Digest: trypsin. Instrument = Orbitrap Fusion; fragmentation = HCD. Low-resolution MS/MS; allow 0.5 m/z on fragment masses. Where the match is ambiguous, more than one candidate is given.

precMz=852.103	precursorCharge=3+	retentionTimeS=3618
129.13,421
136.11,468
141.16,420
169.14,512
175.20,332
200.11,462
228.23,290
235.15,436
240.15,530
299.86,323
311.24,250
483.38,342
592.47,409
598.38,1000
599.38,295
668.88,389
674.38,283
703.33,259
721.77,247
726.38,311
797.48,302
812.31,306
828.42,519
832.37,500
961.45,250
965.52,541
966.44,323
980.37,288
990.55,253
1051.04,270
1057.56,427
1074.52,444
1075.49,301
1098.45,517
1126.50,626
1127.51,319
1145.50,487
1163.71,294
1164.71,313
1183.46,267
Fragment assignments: y1 +R (175.20), y6 (703.33), y7 +E (832.37), y9 +NQ (1074.52), y10 +A (1145.50), b11 (1183.46), b11²⁺ (592.47), b19-H2O³⁺ or b19-NH3³⁺ (674.38), y9 13C (1075.49)
First choice: ISDAAQAHFAK[+43.0058]LLANQEEGTQIR [very low, 20%]; else [+43.0058]-ISDAAQAHFAKLLANQEEGTQIR [very low, 10%]
Observed mass: 2553.287 Da